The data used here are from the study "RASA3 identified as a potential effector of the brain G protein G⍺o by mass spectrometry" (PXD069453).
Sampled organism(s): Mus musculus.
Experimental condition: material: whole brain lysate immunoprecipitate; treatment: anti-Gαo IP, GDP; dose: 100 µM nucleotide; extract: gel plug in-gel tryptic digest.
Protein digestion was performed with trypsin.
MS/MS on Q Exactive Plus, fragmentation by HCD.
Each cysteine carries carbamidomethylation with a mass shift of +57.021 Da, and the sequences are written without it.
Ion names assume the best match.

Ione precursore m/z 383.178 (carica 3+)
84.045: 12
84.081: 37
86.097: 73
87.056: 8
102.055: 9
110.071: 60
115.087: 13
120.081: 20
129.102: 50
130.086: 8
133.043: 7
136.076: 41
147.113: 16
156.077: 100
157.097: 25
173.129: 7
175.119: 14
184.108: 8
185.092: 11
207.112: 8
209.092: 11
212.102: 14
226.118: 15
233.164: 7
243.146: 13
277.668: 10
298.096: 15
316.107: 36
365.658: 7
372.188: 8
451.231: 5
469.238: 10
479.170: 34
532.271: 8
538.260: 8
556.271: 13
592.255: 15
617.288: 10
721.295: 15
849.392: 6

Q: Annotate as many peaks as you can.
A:
m/z 156.077: y1 +H
m/z 316.107: y2 +C
m/z 479.170: y3 +Y
m/z 592.255: y4 +I
m/z 721.295: y5 +E
m/z 849.392: y6 +K
m/z 185.092: b2 +SP
m/z 556.271: b5 +NKE
m/z 298.096: y2-H2O
m/z 538.260: b5-H2O
m/z 157.097: a2
m/z 184.108: internal PN-CO
m/z 212.102: internal PN
m/z 243.146: internal NK
m/z 372.188: internal NKE
m/z 469.238: internal PNKE
m/z 84.045: Imm-E-H2O
m/z 84.081: Imm-K-NH3
m/z 86.097: Imm-L/I
m/z 87.056: Imm-N
m/z 102.055: Imm-E
m/z 110.071: Imm-H
m/z 133.043: Imm-C(cam)
m/z 136.076: Imm-Y

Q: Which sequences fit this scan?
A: SPNKEIYCH, probability 99%